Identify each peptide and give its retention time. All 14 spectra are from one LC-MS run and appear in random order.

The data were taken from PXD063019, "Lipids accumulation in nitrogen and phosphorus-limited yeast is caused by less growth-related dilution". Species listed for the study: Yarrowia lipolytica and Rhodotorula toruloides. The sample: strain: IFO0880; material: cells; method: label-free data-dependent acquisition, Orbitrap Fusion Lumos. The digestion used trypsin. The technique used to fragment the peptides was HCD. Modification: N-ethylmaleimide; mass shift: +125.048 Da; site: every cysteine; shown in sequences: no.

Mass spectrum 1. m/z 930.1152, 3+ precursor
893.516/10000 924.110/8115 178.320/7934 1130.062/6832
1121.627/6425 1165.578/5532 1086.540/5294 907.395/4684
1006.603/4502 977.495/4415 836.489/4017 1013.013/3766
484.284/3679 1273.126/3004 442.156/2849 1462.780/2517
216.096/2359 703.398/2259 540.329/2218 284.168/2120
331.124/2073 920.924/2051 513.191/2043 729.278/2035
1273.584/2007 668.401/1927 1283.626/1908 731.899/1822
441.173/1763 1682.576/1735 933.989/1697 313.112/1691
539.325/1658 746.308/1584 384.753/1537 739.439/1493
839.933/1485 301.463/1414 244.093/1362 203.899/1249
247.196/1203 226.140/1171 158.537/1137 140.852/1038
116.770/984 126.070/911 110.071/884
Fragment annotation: y2 (284.168) | y4 (484.284) | y6 (668.401) | y7 (739.439) | y8 (836.489) | y9 (893.516) | y10 (1006.603) | y11 (1121.627) | y15++ (703.398) | y16 (1462.780) | y16++ (731.899) | y18++ (839.933) | y20++ (933.989) | y21++ (977.495) | y22++ (1013.013) | y23++ (1086.540) | y24++ (1130.062) | y25++ (1165.578) | y27++ (1273.126) | b2 (244.093) | b3 (331.124) | b3-H2O (313.112) | b4-H2O (441.173) | b4-NH3 (442.156) | b5-NH3 (513.191) | b7-H2O (746.308) | a2 (216.096) | precursor-H2O+++ (924.110) | Imm-H (110.071)
Call: QDSQASFASSTSEGGGGIDLGPALASIHK 99%
Elution time: 69.1 minutes

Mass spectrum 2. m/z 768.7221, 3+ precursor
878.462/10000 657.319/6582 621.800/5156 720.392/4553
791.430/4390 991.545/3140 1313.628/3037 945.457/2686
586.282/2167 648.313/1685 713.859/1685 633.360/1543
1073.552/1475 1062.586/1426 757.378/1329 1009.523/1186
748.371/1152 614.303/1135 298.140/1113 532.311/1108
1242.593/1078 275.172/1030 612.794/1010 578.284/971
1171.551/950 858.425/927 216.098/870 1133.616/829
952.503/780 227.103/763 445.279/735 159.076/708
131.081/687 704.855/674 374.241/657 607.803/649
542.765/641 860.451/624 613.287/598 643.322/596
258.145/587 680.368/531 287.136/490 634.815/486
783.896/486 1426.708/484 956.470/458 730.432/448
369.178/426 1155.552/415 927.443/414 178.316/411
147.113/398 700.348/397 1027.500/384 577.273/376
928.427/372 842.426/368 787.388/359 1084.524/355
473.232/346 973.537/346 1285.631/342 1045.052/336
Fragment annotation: y1 (147.113) | y2 (275.172) | y3 (374.241) | y4 (445.279) | y5 (532.311) | y6 (633.360) | y7 (720.392) | y8 (791.430) | y9 (878.462) | y10 (991.545) | y11 (1062.586) | y12 (1133.616) | y14++ (680.368) | y19++ (952.503) | y20++ (1009.523) | y22++ (1073.552) | b2 (159.076) | b3 (216.098) | b4 (287.136) | b7 (614.303) | b9 (858.425) | b10 (945.457) | b10++ (473.232) | b12 (1171.551) | b12++ (586.282) | b13 (1242.593) | b13++ (621.800) | b14 (1313.628) | b14++ (657.319) | b15 (1426.708) | b15++ (713.859) | b16++ (757.378) | y2-NH3 (258.145) | y9-H2O (860.451) | y10-H2O (973.537) | b10-H2O (927.443) | b10-NH3 (928.427) | b12-H2O++ (577.273) | b13-H2O++ (612.794) | b13-NH3++ (613.287) | b14-H2O++ (648.313) | b15-H2O++ (704.855) | b16-H2O++ (748.371) | b17-H2O++ (783.896) | a2 (131.081) | a14 (1285.631) | PE internal (227.103) | PEA internal (298.140) | PEAA internal (369.178)
Call: SAGANGRPFSPEAALSASTSAVQK 99%
Elution time: 55.6 minutes

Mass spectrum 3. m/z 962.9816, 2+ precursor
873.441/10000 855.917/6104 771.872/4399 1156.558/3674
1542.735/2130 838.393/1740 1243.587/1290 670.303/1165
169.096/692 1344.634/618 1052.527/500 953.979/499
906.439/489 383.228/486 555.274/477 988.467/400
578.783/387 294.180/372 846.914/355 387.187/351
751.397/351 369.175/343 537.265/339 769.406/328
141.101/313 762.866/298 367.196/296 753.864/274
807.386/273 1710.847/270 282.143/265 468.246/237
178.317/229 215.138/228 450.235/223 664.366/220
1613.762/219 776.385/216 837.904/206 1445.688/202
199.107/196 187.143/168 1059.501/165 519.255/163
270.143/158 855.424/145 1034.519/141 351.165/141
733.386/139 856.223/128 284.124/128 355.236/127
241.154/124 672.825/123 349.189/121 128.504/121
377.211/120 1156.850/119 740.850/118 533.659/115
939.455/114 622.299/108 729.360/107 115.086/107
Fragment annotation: y3 (377.211) | y7 (776.385) | y8 (873.441) | y9 (988.467) | y10 (1059.501) | y11 (1156.558) | y11++ (578.783) | y12 (1243.587) | y12++ (622.299) | y13 (1344.634) | y13++ (672.825) | y14 (1445.688) | y15 (1542.735) | y15++ (771.872) | y16 (1613.762) | y16++ (807.386) | y17++ (855.917) | y18++ (906.439) | b2 (215.138) | b4 (383.228) | b8 (769.406) | b11 (1052.527) | y8-H2O (855.424) | y15-H2O++ (762.866) | y17-H2O++ (846.914) | b3-H2O (294.180) | b7-H2O (664.366) | b8-H2O (751.397) | b11-H2O (1034.519) | a2 (187.143) | a4 (355.236) | precursor-H2O++ (953.979) | PA-CO internal (141.101) | PA internal (169.096) | TP internal (199.107) | TPA internal (270.143) | PPS internal (282.143) | PAD internal (284.124) | TPAP internal (367.196) | PPSS internal (369.175) | PTTS internal (387.187) | PAPTT internal (468.246) | PAPTTS internal (555.274)
Call: LTPAPTTSPADPPSSQTTR 99%
Elution time: 34.9 minutes

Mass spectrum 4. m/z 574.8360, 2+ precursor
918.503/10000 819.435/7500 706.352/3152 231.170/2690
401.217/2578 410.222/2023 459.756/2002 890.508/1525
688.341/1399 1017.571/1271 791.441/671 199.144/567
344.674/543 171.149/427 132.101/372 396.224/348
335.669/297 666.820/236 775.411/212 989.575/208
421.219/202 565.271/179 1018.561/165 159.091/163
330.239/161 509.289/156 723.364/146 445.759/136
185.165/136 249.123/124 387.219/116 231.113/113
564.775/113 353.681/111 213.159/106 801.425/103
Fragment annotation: y1 (132.101) | y2 (231.170) | y3 (330.239) | b3 (421.219) | b6 (706.352) | b6++ (353.681) | b7 (819.435) | b7++ (410.222) | b8 (918.503) | b8++ (459.756) | b9 (1017.571) | b9++ (509.289) | y2-H2O (213.159) | b6-H2O (688.341) | b6-H2O++ (344.674) | b7-H2O (801.425) | b7-H2O++ (401.217) | a7 (791.441) | a8 (890.508) | a9 (989.575) | VV-CO internal (171.149) | VV internal (199.144)
Call: RYTPSTIVVL 99%
Elution time: 65.6 minutes

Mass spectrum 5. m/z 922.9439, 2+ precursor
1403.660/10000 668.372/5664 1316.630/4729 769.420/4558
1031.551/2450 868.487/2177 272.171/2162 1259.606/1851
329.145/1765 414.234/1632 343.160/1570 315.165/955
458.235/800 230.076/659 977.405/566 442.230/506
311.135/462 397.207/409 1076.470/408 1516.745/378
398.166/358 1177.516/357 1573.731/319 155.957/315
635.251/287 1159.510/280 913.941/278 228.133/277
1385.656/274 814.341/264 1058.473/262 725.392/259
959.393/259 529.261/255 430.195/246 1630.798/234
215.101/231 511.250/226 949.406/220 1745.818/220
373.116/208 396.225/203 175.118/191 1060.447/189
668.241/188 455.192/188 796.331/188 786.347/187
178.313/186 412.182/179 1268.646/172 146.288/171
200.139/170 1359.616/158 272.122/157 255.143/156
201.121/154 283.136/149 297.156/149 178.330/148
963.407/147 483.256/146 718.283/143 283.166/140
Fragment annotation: y1 (175.118) | y2 (272.171) | y4 (458.235) | y6 (668.372) | y7 (769.420) | y8 (868.487) | y9 (1031.551) | y10 (1259.606) | y11 (1316.630) | y12 (1403.660) | y13 (1516.745) | y15 (1630.798) | y16 (1745.818) | b2 (215.101) | b3 (272.122) | b4 (329.145) | b5 (442.230) | b6 (529.261) | b8 (814.341) | b9 (977.405) | b10 (1076.470) | b11 (1177.516) | b15 (1573.731) | y2-NH3 (255.143) | y12-H2O (1385.656) | b4-H2O (311.135) | b6-H2O (511.250) | b8-H2O (796.331) | b9-H2O (959.393) | b11-H2O (1159.510) | a5 (414.234) | a8 (786.347) | a9 (949.406) | precursor-H2O++ (913.941) | IS internal (201.121) | GGI internal (228.133) | DGG internal (230.076) | GGIS internal (315.165) | DGGI internal (343.160) | SGC internal (373.116) | PLGE internal (397.207)
Call: VDGGISGCYVTPLGEPR 99%
Elution time: 69.5 minutes

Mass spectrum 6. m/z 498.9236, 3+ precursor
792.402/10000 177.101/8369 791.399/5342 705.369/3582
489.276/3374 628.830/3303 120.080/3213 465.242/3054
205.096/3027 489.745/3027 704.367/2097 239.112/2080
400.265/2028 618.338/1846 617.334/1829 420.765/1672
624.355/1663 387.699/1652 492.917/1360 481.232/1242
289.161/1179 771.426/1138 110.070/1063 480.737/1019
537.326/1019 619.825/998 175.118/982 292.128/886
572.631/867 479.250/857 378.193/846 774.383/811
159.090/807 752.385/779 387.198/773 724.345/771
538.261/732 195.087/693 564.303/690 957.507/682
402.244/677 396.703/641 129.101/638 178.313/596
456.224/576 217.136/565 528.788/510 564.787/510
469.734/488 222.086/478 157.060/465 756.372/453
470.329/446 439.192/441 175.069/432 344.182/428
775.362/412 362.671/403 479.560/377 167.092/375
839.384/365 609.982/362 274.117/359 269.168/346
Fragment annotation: y3 (400.265) | y4 (537.326) | y4++ (269.168) | y5 (624.355) | y6 (771.426) | y7 (957.507) | y7++ (479.250) | y8++ (528.788) | y9++ (564.303) | y10++ (628.830) | y11+++ (465.242) | b2 (239.112) | b4 (439.192) | b5 (538.261) | b6 (724.345) | b6++ (362.671) | y1-H2O (129.101) | y10-H2O++ (619.825) | precursor-H2O+++ (492.917) | Imm-H (110.070) | Imm-F (120.080) | Imm-W (159.090)
Call: THEAVWFSHPRK 99%
Likely interfering peptide: GFSSQSLNR [z=2] - y1 (175.118) | b2 (205.096) | y2 (289.161) | b3 (292.128) | y3 (402.244) | y4 (489.276) | y5 (617.334) | y6 (704.367) | y7 (791.399)
Elution time: 27.1 minutes

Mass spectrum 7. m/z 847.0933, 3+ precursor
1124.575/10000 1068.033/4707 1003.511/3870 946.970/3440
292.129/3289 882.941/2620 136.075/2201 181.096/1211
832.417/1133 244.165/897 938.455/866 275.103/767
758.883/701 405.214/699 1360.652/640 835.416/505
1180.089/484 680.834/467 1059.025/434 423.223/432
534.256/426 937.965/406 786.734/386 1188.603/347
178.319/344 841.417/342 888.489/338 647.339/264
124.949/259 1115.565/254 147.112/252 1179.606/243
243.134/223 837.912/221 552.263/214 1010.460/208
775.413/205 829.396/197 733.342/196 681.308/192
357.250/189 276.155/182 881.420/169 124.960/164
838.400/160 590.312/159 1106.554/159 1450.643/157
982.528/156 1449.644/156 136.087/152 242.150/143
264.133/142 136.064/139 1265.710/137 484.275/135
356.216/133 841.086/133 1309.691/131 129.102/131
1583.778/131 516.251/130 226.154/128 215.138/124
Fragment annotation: y1 (147.112) | y2 (276.155) | y3 (423.223) | y4 (552.263) | y5 (681.308) | y7 (881.420) | y8 (1010.460) | y12 (1360.652) | y12++ (680.834) | y13++ (758.883) | y14++ (832.417) | y15++ (882.941) | y16++ (946.970) | y17++ (1003.511) | y18++ (1068.033) | y19++ (1124.575) | y20++ (1188.603) | b2 (292.129) | b3 (405.214) | b4 (534.256) | b5 (647.339) | b9 (1179.606) | b9++ (590.312) | b18++ (1059.025) | y1-H2O (129.102) | y16-H2O++ (937.965) | y16-NH3++ (938.455) | y19-H2O++ (1115.565) | y20-NH3++ (1180.089) | b2-NH3 (275.103) | a2 (264.133) | precursor-H2O+++ (841.086) | precursor-NH3+++ (841.417) | LE-CO internal (215.138) | QL internal (242.150) | LE internal (243.134) | LEL internal (356.216) | QLEL internal (484.275) | Imm-Y (136.075)
Call: YQLELQTFRPPGVETVEEFEK 99%
Elution time: 79.9 minutes

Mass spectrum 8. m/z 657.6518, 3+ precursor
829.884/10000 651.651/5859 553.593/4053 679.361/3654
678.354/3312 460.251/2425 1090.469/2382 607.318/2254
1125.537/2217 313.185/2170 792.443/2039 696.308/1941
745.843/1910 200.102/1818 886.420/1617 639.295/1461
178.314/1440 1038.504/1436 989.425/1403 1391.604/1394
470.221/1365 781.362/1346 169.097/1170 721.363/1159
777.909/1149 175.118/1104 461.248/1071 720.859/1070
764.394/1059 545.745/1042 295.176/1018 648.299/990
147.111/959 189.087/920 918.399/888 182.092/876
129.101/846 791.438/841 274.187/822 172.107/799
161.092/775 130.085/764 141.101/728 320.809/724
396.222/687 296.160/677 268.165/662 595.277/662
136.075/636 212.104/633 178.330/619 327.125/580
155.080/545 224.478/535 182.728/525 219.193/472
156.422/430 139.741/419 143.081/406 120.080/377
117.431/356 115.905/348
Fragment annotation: y1 (147.111) | y7 (918.399) | y8 (989.425) | y9 (1090.469) | y9++ (545.745) | y10++ (595.277) | y12 (1391.604) | y12++ (696.308) | y13++ (745.843) | y14++ (781.362) | y15++ (829.884) | y15+++ (553.593) | y16++ (886.420) | b2 (200.102) | b3 (313.185) | y1-H2O (129.101) | y1-NH3 (130.085) | b2-H2O (182.092) | b3-H2O (295.176) | b3-NH3 (296.160) | b8-H2O (764.394) | a2 (172.107) | precursor-H2O+++ (651.651) | PA-CO internal (141.101) | PA internal (169.097) | PAV internal (268.165) | PAVSD internal (470.221) | Imm-F (120.080)
Call: QALPAVSDVTAENHDEFK 99%
Elution time: 55.3 minutes

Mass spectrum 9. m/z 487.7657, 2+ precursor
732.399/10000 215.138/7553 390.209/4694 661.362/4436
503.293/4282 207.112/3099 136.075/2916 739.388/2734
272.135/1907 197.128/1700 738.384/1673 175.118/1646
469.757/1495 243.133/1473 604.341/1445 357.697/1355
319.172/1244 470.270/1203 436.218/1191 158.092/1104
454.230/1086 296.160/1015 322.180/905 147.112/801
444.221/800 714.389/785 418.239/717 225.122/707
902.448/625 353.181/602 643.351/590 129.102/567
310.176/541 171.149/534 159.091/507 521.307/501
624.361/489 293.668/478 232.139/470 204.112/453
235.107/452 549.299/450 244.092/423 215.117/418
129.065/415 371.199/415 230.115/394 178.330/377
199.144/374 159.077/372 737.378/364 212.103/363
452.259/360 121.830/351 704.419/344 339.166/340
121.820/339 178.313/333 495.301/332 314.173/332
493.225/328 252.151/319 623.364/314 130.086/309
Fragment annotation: y1 (175.118) | y2 (232.139) | y3 (319.172) | y4 (390.209) | y5 (503.293) | y5++ (252.151) | y6 (604.341) | y7 (661.362) | y8 (732.399) | b2 (243.133) | b3 (314.173) | y1-NH3 (158.092) | y2-NH3 (215.117) | y6-H2O++ (293.668) | y7-H2O (643.351) | y7-H2O++ (322.180) | y8-H2O (714.389) | y8-H2O++ (357.697) | b2-H2O (225.122) | b3-H2O (296.160) | b4-H2O (353.181) | b5-H2O (454.230) | a2 (215.138) | AG internal (129.065) | GT internal (159.077) | AGT-H2O internal (212.103) | AGT internal (230.115)
Call: EIAGTLASGR 99%
Elution time: 30.7 minutes

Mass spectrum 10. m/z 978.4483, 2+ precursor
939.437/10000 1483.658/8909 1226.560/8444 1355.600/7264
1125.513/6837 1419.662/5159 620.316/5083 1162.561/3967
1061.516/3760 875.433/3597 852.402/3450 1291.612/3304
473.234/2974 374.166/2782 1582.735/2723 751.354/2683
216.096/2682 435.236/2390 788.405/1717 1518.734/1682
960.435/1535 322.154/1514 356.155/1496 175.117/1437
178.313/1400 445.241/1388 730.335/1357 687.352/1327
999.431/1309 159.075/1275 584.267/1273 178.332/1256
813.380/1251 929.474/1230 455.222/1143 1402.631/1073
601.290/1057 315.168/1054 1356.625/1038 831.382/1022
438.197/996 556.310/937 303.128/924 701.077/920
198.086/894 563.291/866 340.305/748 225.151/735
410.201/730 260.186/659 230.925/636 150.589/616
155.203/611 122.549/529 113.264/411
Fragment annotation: y1 (175.117) | y2 (322.154) | y3 (435.236) | y4 (563.291) | y5 (620.316) | y6 (751.354) | y7 (852.402) | y8 (939.437) | y9 (1125.513) | y10 (1226.560) | y11 (1355.600) | y12 (1483.658) | y13 (1582.735) | b2 (159.075) | b4 (374.166) | b5 (473.234) | b6 (601.290) | b7 (730.335) | b8 (831.382) | y7-CH4SO (788.405) | y8-CH4SO (875.433) | y9-CH4SO (1061.516) | y10-CH4SO (1162.561) | y11-CH4SO (1291.612) | y12-CH4SO (1419.662) | y13-CH4SO (1518.734) | b4-H2O (356.155) | b5-H2O (455.222) | b6-NH3 (584.267) | a5 (445.241) | SQ-H2O internal (198.086) | SQ internal (216.096) | SSQ internal (303.128)
Call: ASSQVQETWSTMGQLM(ox)R 99%
Elution time: 58.9 minutes

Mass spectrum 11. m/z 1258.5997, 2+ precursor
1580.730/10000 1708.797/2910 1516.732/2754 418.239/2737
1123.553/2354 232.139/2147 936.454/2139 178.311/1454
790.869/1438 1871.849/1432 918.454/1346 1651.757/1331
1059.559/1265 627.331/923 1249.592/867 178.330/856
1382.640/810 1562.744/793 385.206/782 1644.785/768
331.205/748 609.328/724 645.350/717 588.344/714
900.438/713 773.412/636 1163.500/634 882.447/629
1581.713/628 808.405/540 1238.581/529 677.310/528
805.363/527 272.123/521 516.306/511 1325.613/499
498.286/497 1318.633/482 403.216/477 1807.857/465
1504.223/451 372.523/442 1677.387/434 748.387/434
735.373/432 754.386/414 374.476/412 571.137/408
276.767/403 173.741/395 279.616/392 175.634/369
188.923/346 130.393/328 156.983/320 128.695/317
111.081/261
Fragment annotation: y2 (232.139) | y3 (331.205) | y4 (418.239) | y6 (588.344) | y7 (735.373) | y8 (882.447) | y11 (1123.553) | y12 (1238.581) | y13 (1325.613) | y14 (1382.640) | y16 (1580.730) | y16++ (790.869) | y17 (1651.757) | y18 (1708.797) | y19 (1871.849) | b4 (403.216) | b5 (516.306) | b6 (645.350) | b7 (808.405) | b9 (936.454) | y11-CH4SO (1059.559) | y14-CH4SO (1318.633) | y16-CH4SO (1516.732) | y16-H2O (1562.744) | y18-CH4SO (1644.785) | y19-CH4SO (1807.857) | b3-H2O (272.123) | b4-H2O (385.206) | b5-H2O (498.286) | b6-H2O (627.331) | b9-H2O (918.454) | precursor-H2O++ (1249.592)
Call: TSTLLEYGAPTGSDGPSFM(ox)AVSVGR 99%
Elution time: 71.6 minutes

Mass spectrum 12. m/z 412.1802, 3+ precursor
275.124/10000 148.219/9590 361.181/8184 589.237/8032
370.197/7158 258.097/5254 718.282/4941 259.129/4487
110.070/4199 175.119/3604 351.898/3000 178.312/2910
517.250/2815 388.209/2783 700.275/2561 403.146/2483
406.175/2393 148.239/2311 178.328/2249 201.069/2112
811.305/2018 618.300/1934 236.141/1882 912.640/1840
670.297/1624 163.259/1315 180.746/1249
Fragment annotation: y1 (175.119) | y3 (361.181) | y4 (589.237) | y5 (718.282) | b2 (275.124) | b3 (388.209) | b4 (517.250) | b4++ (259.129) | y5-H2O (700.275) | b3-H2O (370.197) | precursor-H2O+++ (406.175) | Imm-H (110.070)
Call: HHLEECGER 99%
Elution time: 18.1 minutes

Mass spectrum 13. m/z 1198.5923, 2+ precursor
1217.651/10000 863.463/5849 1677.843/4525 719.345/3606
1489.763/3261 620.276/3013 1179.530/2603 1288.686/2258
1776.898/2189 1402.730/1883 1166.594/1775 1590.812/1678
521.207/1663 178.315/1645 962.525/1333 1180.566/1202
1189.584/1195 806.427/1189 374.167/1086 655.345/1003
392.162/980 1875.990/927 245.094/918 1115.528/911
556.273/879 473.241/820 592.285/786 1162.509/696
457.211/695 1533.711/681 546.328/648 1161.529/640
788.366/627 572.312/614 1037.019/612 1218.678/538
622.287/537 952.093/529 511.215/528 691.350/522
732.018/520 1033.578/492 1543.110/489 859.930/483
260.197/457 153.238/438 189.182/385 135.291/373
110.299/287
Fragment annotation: y2 (260.197) | y5 (546.328) | y7 (806.427) | y8 (863.463) | y9 (962.525) | y10 (1033.578) | y12 (1217.651) | y13 (1288.686) | y14 (1402.730) | y15 (1489.763) | y16 (1590.812) | y17 (1677.843) | y18 (1776.898) | y19 (1875.990) | b2 (245.094) | b3 (392.162) | b4 (521.207) | b5 (620.276) | b6 (719.345) | b11 (1179.530) | b15 (1533.711) | b4-CH4SO (457.211) | b5-CH4SO (556.273) | b6-CH4SO (655.345) | b7-H2O (788.366) | b11-CH4SO (1115.528) | b11-H2O (1161.529) | b11-NH3 (1162.509) | a6 (691.350) | precursor-CH4SO++ (1166.594) | precursor-H2O++ (1189.584) | TSNA internal (374.167) | PFEV internal (473.241) | PFEVV internal (572.312)
Call: M(ox)PFEVVSTSNAPSAVGPYSQAIK 99%
Elution time: 65.4 minutes

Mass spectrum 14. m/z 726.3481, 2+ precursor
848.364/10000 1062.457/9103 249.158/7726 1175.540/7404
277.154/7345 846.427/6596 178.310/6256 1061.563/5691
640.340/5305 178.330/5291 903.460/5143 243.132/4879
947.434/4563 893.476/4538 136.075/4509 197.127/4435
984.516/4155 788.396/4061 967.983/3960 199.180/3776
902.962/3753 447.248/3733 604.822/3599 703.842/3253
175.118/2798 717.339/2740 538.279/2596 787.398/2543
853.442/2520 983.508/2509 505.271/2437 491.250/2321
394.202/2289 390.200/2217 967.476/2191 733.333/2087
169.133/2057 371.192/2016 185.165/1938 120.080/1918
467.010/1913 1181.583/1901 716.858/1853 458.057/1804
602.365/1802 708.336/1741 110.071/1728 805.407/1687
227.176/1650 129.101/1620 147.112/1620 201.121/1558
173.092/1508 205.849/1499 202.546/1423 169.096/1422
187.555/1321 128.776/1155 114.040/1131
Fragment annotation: y1 (175.118) | y7 (733.333) | y8 (848.364) | y10 (1062.457) | y11 (1175.540) | b2 (277.154) | b4 (505.271) | b9 (947.434) | a2 (249.158) | precursor-H2O++ (717.339) | Imm-Y (136.075)
Call: YLIDVDGNGWSGR 99%
Elution time: 63.9 minutes